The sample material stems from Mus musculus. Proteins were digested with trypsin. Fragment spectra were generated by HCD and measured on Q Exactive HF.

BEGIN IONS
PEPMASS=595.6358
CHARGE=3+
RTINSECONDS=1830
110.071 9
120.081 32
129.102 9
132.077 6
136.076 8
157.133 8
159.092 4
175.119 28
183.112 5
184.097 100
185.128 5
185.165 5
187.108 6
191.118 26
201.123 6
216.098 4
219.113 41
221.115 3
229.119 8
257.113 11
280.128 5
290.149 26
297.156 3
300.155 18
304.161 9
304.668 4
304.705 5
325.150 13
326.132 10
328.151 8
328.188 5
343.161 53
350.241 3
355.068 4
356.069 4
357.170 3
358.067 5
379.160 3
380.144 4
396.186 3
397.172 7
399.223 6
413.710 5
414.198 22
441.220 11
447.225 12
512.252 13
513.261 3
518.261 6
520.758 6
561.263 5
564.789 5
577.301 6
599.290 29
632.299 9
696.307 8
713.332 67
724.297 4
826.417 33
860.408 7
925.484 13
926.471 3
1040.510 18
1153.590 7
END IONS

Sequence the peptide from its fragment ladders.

Taking the precursor at m/z 595.6358 with its charge of 3+, we get a neutral mass of 1783.886 Da.

We read the y series from the C-terminus, starting from water plus a proton (19.018):
y1 175.119: +156.101 = R
y2 304.161: +129.042 = E
y3 441.220: +137.059 = H
y4 512.252: +71.032 = A
y5 599.290: +87.038 = S
y6 713.332: +114.042 = N
y7 826.417: +113.085 = L/I
y8 925.484: +99.067 = V
y9 1040.510: +115.026 = D
y10 1153.590: +113.080 = L/I
From the last y ion up to MH+: 631.30 = an open gap

Take a proton (1.007) as the start and read the b series from the N-terminus:
b(n) 343.161: +342.154 = an open gap
b(n) 414.198: +71.037 = A
b(n) 561.263: +147.065 = F
b(n) 632.299: +71.036 = A
b(n) 860.408: +228.109 = a gap that fits D + L/I, or E + V, or M + P (order open)

Reading, N- to C-terminus: <gap 342.154>AFALDVLNSAHER (unresolved stretches are given as masses). Leu and Ile weigh the same, so both are written L.

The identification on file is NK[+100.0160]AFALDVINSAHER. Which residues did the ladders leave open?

342.154 Da is NK[+100.0160], whose residues add up to 342.154.
The whole peptide comes to 1783.885 Da, against 1783.886 measured.

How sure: almost certain
Annotated peaks:
175.119,y1
304.161,y2
441.220,y3
221.115,y3++
512.252,y4
599.290,y5
713.332,y6
357.170,y6++
826.417,y7
413.710,y7++
925.484,y8
1040.510,y9
520.758,y9++
1153.590,y10
577.301,y10++
343.161,b2
414.198,b3
561.263,b4
632.299,b5
860.408,b7
696.307,y6-NH3
325.150,b2-H2O
326.132,b2-NH3
396.186,b3-H2O
397.172,b3-NH3
157.133,internal-AL-CO
185.128,internal-AL
191.118,internal-AF-CO
201.123,internal-LD-CO
219.113,internal-AF
229.119,internal-LD
290.149,internal-AFA
300.155,internal-K[+100.0160]A
328.188,internal-LDV
399.223,internal-ALDV
447.225,internal-K[+100.0160]AF
518.261,internal-K[+100.0160]AFA
110.071,Imm-H
120.081,Imm-F